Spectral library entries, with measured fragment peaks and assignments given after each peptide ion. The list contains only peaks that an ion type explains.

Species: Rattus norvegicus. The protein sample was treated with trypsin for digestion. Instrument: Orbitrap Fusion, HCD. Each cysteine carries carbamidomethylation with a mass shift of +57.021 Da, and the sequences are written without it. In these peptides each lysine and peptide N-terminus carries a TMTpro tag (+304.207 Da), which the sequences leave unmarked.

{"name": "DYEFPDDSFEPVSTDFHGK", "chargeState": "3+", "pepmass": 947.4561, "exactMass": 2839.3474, "masses": [120.081, 136.076, 169.133, 197.128, 213.087, 285.134, 305.214, 323.204, 328.114, 415.146, 420.241, 451.320, 500.235, 508.341, 548.291, 583.304, 645.400, 646.352, 691.257, 712.347, 792.469, 831.421, 859.415, 907.495, 1071.495, 1095.575, 1186.520, 1255.543, 1273.554, 1291.697], "heights": [45, 12, 28, 22, 14, 9, 18, 35, 39, 15, 38, 29, 12, 100, 16, 14, 45, 25, 11, 83, 28, 22, 95, 10, 11, 16, 11, 11, 9, 24], "ion": ["imm F", "imm Y", "int PV-CO", "int PV", "int PD", "int FH", "cleaved tag", "y3^2", "int PDD", "int PDDS", "b1", "y1", "int PVSTD", "y2", "y7^2", "b2", "y3", "y9^2", "int PDDSFE", "b3", "y4", "a4", "b4", "y5", "b6", "y7", "b7", "b8-H2O", "b8", "y9"]}
Assignment confidence: very strong, 99%

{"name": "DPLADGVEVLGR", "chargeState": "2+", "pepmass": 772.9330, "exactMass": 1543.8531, "masses": [158.092, 175.119, 183.149, 211.144, 215.114, 232.140, 282.181, 286.140, 305.214, 328.198, 345.224, 385.208, 397.208, 401.167, 420.241, 444.293, 517.294, 573.335, 630.378, 701.415, 729.425, 816.442, 844.453, 873.464, 915.490, 972.531, 1101.574, 1107.616, 1108.605, 1125.626], "heights": [3, 12, 4, 3, 3, 4, 3, 4, 18, 4, 4, 3, 6, 2, 59, 12, 2, 2, 6, 3, 73, 8, 5, 8, 6, 3, 6, 3, 3, 100], "ion": ["y1-NH3", "y1", "int PL-CO", "int PL", "y2-NH3", "y2", "int PLA", "int GVE", "cleaved tag", "y3-NH3", "y3", "int GVEV", "int PLAD", "int DGVE", "b1", "y4", "b2", "y5", "b3", "b4", "y7", "b5", "y8", "b6", "y9", "b7", "b8", "y11-H2O", "y11-NH3", "y11"]}
Assignment confidence: very strong, 99%

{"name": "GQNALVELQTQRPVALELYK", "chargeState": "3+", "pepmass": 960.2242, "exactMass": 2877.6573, "masses": [305.214, 362.236, 451.320, 490.294, 604.337, 614.383, 647.379, 675.374, 727.467, 788.458, 821.964, 856.509, 887.527, 932.054, 954.554, 1016.569, 1040.630, 1076.607, 1236.752], "heights": [49, 25, 100, 19, 31, 56, 12, 40, 21, 44, 10, 8, 32, 11, 9, 29, 9, 16, 10], "ion": ["cleaved tag", "b1", "y1", "b2", "b3", "y2", "a4", "b4", "y3", "b5", "b12^2", "y4", "b6", "y13^2", "prec-NH3^3", "b7", "y6", "b17^2", "y8"]}
Assignment confidence: very strong, 99%

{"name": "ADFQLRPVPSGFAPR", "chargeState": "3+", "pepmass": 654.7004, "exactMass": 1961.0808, "masses": [120.081, 158.092, 175.119, 255.145, 272.171, 276.134, 305.214, 326.182, 343.209, 460.218, 491.278, 518.298, 638.346, 731.383, 736.411, 766.405, 810.446, 845.964, 927.503, 1066.578, 1179.661], "heights": [27, 20, 91, 60, 20, 8, 8, 11, 9, 9, 43, 12, 13, 45, 100, 21, 15, 11, 89, 10, 9], "ion": ["imm F", "y1-NH3", "y1", "y2-NH3", "y2", "int GFA", "cleaved tag", "y3-NH3", "y3", "int PSGFA", "b2", "b6^2", "b3", "y7", "y13^2", "b4", "b12^2", "b13^2", "y9", "y10-NH3", "y11-NH3"]}
Assignment confidence: very strong, 99%